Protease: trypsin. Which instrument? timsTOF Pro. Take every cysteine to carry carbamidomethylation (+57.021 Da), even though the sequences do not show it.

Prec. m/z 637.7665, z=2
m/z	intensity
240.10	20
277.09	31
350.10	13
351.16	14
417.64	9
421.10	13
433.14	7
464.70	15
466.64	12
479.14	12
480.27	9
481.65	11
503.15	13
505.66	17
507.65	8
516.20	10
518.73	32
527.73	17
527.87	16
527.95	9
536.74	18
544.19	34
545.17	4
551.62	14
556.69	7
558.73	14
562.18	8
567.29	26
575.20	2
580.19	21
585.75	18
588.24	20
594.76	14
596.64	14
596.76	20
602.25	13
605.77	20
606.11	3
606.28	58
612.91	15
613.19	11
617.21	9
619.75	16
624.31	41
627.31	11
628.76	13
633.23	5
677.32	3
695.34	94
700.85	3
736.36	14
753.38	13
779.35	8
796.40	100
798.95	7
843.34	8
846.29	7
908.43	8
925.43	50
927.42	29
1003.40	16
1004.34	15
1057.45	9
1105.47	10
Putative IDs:
1. SDM[Oxidation]ETAGSSFAR (0.99)
Elemental formula: C50H79N15O22S
Calculated mass: 1273.5245 Da
Precursor mass error: -4.7 ppm
Bond coverage: 7 of 11
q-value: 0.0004
Order not shown by the fragments: S1-D2, S9-R12
Annotation:
240.10	20	?
277.09	31	?
350.10	13	b3
351.16	14	?
417.64	9	?
421.10	13	?
433.14	7	?
464.70	15	?
466.64	12	?
479.14	12	b4
480.27	9	y4
481.65	11	?
503.15	13	?
505.66	17	?
507.65	8	?
516.20	10	?
518.73	32	?
527.73	17	y10-H2O++
527.87	16	?
527.95	9	?
536.74	18	y10++
544.19	34	?
545.17	4	?
551.62	14	?
556.69	7	?
558.73	14	?
562.18	8	b5-H2O
567.29	26	y5
575.20	2	?
580.19	21	b5
585.75	18	y11-NH3++
588.24	20	?
594.76	14	?
596.64	14	?
596.76	20	?
602.25	13	?
605.77	20	parent-CH4SO++
606.11	3	?
606.28	58	?
612.91	15	?
613.19	11	?
617.21	9	?
619.75	16	?
624.31	41	y6
627.31	11	?
628.76	13	parent-H2O++
633.23	5	b6-H2O
677.32	3	y7-H2O
695.34	94	y7
700.85	3	?
736.36	14	?
753.38	13	?
779.35	8	y8-NH3
796.40	100	y8
798.95	7	?
843.34	8	?
846.29	7	?
908.43	8	y9-NH3
925.43	50	y9
927.42	29	?
1003.40	16	?
1004.34	15	?
1057.45	9	?
1105.47	10	?